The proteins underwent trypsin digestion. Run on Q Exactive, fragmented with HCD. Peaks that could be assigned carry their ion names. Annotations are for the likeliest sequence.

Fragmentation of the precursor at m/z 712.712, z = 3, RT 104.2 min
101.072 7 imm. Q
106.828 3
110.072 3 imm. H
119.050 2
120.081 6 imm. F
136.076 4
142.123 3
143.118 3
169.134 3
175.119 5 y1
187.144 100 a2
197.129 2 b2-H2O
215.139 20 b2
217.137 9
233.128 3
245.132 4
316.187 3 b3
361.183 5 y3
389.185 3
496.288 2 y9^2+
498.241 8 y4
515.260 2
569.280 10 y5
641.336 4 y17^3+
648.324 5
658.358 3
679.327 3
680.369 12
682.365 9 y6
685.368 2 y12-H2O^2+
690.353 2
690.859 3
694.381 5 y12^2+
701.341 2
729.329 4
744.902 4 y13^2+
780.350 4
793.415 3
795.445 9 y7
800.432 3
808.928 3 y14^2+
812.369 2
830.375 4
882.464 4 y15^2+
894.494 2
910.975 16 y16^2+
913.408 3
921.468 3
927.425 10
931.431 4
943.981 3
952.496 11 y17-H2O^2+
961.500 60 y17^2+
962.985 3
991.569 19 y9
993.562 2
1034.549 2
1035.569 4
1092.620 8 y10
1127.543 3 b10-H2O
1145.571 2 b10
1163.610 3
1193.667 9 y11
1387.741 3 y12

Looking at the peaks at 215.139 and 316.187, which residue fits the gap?
Between the peaks lies a gap of 101.048, matching threonine (T), for which the residue mass is 101.048.

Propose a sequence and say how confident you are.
{"TITGFQTH[Carbamidomethyl]TTPVLLAHGER": 0.90}